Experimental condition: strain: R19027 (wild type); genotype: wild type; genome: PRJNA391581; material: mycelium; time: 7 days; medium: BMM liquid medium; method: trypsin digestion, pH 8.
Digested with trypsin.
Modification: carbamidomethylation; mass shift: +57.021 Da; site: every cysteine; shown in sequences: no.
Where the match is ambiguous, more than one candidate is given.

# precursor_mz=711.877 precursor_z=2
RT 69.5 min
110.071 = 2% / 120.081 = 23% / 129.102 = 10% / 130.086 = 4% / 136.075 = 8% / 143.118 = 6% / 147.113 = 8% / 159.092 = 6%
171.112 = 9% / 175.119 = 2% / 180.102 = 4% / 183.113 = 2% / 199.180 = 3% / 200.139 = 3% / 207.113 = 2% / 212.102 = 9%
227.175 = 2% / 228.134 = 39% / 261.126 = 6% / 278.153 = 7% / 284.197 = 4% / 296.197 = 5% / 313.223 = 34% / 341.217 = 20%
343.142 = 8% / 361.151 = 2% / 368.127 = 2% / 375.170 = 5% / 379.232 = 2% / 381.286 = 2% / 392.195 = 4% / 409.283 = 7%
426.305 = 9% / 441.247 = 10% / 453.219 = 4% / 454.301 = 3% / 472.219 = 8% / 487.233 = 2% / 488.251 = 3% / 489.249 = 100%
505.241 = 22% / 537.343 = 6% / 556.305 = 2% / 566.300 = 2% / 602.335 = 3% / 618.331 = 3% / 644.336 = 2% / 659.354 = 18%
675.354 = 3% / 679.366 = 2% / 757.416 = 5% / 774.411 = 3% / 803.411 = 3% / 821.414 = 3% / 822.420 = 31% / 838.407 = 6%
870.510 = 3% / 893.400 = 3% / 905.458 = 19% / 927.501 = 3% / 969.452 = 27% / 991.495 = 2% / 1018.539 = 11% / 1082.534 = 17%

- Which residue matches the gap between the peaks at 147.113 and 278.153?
  The gap is 131.040, which matches methionine (M), residue mass 131.040.

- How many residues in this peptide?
  A total of 13 residues.

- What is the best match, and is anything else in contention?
  1) LGGLLM[Oxidation]YGIPNMK (99%)

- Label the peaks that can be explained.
  147.11,y1 +K
278.15,y2 +M
392.20,y3 +N
489.25,y4 +P
602.34,y5 +I
659.35,y6 +G
822.42,y7 +Y
969.45,y8 +M[Oxidation]
1082.53,y9 +L
171.11,b2 +LG
228.13,b3 +G
341.22,b4 +L
454.30,b5 +L
821.41,b8 +M[Oxidation]YG
129.10,y1-H2O
130.09,y1-NH3
261.13,y2-NH3
375.17,y3-NH3
472.22,y4-NH3
905.46,y8-CH4SO
1018.54,y9-CH4SO
537.34,b6-CH4SO
803.41,b8-H2O
870.51,b9-CH4SO
143.12,a2
200.14,a3
313.22,a4
426.31,a5
199.18,internal LL-CO
212.10,internal PN
227.18,internal LL
284.20,internal GLL
343.14,internal PNM
368.13,internal M[Oxidation]YG
136.08,immonium Y